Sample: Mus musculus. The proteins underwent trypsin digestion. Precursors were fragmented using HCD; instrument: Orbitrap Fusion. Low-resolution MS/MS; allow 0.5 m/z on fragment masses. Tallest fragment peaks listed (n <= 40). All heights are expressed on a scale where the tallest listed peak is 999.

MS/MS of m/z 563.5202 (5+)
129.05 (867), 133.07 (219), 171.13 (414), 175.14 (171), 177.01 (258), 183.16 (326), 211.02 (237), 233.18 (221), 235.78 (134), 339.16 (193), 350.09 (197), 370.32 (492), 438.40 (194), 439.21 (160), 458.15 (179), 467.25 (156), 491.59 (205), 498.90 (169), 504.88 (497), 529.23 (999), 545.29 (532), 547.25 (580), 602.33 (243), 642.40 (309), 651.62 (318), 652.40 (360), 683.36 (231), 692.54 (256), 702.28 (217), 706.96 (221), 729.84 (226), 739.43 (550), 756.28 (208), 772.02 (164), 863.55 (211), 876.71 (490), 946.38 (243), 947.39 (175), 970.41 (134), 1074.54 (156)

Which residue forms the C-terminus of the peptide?
Arginine [R].

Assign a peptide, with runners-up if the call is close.
SSRLEELMKPLKVVDPDHPLAALVR (99%)

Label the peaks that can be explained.
y(5) = 529.23, y(7) = 739.43, a(5) or y(10)(2+) = 545.29, y(7)(2+) = 370.32, y(12)(2+) = 651.62, y(6) = 642.40, y(13)-H2O(2+) or b(18)(3+) = 692.54, y(11)(2+) or b(16)-H2O(3+) = 602.33, b(8) = 946.38, b(12)(2+) = 706.96, b(6) = 702.28, b(15)(2+) = 863.55, y(4) = 458.15, b(8) iso1 = 947.39, y(1) = 175.14, b(9) = 1074.54